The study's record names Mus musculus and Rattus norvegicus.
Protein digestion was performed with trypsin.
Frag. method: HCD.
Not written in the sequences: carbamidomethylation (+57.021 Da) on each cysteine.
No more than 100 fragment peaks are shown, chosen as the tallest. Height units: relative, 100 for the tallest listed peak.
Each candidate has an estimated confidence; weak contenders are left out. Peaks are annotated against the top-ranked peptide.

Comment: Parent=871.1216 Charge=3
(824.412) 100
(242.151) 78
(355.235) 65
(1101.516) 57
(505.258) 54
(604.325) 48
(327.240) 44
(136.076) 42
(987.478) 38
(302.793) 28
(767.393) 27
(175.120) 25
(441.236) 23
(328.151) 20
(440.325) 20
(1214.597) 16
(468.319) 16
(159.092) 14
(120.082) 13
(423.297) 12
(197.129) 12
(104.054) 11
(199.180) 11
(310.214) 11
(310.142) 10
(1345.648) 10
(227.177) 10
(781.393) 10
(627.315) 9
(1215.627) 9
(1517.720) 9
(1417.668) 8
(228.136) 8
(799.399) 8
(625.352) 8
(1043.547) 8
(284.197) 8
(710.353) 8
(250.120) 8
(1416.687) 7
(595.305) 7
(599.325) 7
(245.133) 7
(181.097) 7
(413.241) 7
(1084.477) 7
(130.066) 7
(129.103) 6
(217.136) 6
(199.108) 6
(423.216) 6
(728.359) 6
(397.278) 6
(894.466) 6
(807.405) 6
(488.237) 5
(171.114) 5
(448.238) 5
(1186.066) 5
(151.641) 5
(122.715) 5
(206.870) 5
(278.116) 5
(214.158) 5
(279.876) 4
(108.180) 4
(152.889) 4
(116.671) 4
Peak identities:
175.12: y1
448.24: y3
505.26: y4
604.33: y5
767.39: y6
824.41: y7
987.48: y8
1101.52: y9
1214.60: y10
1345.65: y11
1416.69: y12
1517.72: y13
242.15: b3
355.24: b4
468.32: b5
488.24: y4-NH3
1084.48: y9-NH3
214.16: a3
327.24: a4
440.33: a5
171.11: internal-GL
181.10: internal-PT-H2O
199.11: internal-PT
199.18: internal-LI-CO
217.14: internal-ML-CO
227.18: internal-LI
228.14: internal-LN
245.13: internal-ML
250.12: internal-NY-CO
278.12: internal-NY
284.20: internal-GLI
310.14: internal-PTE-H2O
328.15: internal-PTE
441.24: internal-LPTE
627.32: internal-PTELW
104.05: imm M
136.08: imm Y
159.09: imm W
What it could be:
* AGLILPTELWTAMLNYGYVGCIR 0.99
Calculated monoisotopic mass: 2610.3338 Da; Backbone bonds with an ion: 15 of 22; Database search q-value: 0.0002; Measured neutral mass: 2610.343 Da; Order taken from the database: A1-L3, P6-W10, C21-I22